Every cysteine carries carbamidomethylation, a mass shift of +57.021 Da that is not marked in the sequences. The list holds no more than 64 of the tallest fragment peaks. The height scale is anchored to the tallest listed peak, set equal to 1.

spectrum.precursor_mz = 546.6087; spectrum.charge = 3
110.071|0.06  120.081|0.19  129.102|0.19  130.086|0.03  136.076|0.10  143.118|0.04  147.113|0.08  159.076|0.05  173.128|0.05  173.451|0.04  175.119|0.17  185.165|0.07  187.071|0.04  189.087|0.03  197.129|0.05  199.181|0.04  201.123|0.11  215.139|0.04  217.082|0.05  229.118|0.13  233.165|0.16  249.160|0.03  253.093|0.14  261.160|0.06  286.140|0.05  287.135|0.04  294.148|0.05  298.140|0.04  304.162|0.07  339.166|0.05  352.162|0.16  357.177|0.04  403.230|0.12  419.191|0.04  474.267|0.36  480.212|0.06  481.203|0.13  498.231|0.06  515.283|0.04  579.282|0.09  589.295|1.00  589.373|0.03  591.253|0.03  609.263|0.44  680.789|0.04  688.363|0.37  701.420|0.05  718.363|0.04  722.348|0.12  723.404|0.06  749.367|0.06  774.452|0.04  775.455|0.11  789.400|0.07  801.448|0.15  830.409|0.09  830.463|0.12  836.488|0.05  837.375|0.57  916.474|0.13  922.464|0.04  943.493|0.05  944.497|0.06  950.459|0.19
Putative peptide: DHVEQIDLVDAVER
P(correct): 99%
Modifications: none
Monoisotopic mass: 1636.8057 Da
Precursor error: -0.8 ppm
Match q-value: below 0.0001
Species: Sulfurospirillum multivorans
Neutral mass: 1636.804 Da
Fragment ions:
| m/z | ion |
|---|---|
| 589.295 | y5 |
| 837.375 | b7 |
| 609.263 | b5 |
| 688.363 | y6 |
| 474.267 | y4 |
| 950.459 | b8 |
| 175.119 | y1 |
| 352.162 | b3 |
| 801.448 | y7 |
| 253.093 | b2 |
| 916.474 | y8 |
| 229.118 | int(VE) |
| 481.203 | b4 |
| 722.348 | b6 |
| 403.230 | y3 |
| 201.123 | int(VE-CO) |
| 304.162 | y2 |
| 110.071 | imm H |
| 159.076 | int(DA-CO) |
| 339.166 | int(VEQ-H2O) |
| 286.140 | int(VDA) |
| 515.283 | y9^2 |
| 287.135 | y2-NH3 |
| 419.191 | b7^2 |
| 922.464 | a8 |
| 357.177 | int(VEQ) |
| 187.071 | int(DA) |
| 591.253 | b5-H2O |

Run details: The study's record names Sulfurospirillum multivorans and Sulfurospirillum cavolei NBRC 109482. Experimental condition: material: cells; extract: crude extract, short SDS gel cleanup. Proteins were subjected to digestion with trypsin. The instrument in this experiment was Orbitrap Fusion; ions were fragmented by HCD.